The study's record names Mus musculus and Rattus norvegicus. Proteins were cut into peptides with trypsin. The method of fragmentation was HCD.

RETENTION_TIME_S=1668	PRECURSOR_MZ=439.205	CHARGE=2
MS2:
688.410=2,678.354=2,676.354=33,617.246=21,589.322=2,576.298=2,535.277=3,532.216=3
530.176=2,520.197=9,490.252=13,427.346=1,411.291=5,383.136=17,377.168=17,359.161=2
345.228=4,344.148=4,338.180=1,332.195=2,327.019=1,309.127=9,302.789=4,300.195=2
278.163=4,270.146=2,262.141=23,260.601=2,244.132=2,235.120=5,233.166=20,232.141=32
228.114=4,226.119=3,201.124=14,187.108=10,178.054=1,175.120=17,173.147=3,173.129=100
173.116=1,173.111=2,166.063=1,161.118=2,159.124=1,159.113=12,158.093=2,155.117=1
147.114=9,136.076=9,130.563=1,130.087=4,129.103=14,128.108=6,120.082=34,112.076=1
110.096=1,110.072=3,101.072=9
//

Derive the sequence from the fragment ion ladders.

Precursor: m/z 439.205; charge: 2+; neutral mass: 876.395 Da.

Stepping through the y ions from the C-terminus, beginning from water plus a proton (19.018):
y1 175.120: +156.102 = R
y2 232.141: +57.021 = G
y3 383.136: +150.995 = C(+47.98)
y4 520.197: +137.061 = H
y5 617.246: +97.049 = P
What is left from the last y ion to MH+: 260.16 = possibly F + L/I

What the steps support is [260.16]PHC(triox)GR; they leave the rest open.

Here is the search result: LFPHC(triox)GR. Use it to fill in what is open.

The gap of 260.16 is LF, calculated 260.152.
The peptide's calculated mass is 876.391 Da.

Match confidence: highly likely, 90%
Peaks accounted for: y1+ (175.120), y2+ (232.141), y3+ (383.136), y4+ (520.197), y4++ (260.601), y5+ (617.246), y5++ (309.127), y1-NH3+ (158.093), a2+ (233.166), Imm-H (110.072), Imm-F (120.082)